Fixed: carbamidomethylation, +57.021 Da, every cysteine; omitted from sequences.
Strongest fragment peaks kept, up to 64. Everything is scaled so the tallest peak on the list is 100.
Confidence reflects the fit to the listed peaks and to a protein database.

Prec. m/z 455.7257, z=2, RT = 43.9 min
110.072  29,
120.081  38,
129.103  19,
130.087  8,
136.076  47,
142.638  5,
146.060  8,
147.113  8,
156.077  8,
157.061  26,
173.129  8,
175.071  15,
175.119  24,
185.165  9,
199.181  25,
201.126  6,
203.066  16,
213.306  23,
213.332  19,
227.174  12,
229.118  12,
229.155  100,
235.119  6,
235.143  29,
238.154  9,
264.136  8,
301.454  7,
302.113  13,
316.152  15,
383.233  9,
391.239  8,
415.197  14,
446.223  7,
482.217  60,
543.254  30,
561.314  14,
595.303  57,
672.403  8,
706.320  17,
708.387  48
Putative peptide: SDLICFR
Probability: 90%
Alternative assignments: -
Mods: only the fixed ones | Formula: C39H63N11O12S | Monoisotopic mass: 909.4378 Da | Precursor error: -1.1 ppm | Backbone bonds with an ion: 4 of 6 | Measured neutral mass: 909.437 Da
Fragment annotation:
110.072  29 ?,
120.081  38 imm(F),
129.103  19 ?,
130.087  8 ?,
136.076  47 ?,
142.638  5 ?,
146.060  8 ?,
147.113  8 ?,
156.077  8 ?,
157.061  26 ?,
173.129  8 ?,
175.071  15 a(2),
175.119  24 y(1),
185.165  9 ?,
199.181  25 ?,
201.126  6 ?,
203.066  16 b(2),
213.306  23 ?,
213.332  19 ?,
227.174  12 ?,
229.118  12 ?,
229.155  100 ?,
235.119  6 ?,
235.143  29 ?,
238.154  9 ?,
264.136  8 ?,
301.454  7 ?,
302.113  13 ?,
316.152  15 b(3),
383.233  9 ?,
391.239  8 ?,
415.197  14 ?,
446.223  7 ?,
482.217  60 y(3),
543.254  30 ?,
561.314  14 ?,
595.303  57 y(4),
672.403  8 ?,
706.320  17 ?,
708.387  48 y(5)

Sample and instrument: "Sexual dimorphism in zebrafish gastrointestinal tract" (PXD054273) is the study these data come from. Source species: Danio rerio. Recorded for this sample: material: gastrointestinal tract. Proteins were proteolysed with trypsin. MS/MS on Q Exactive HF, fragmentation by HCD.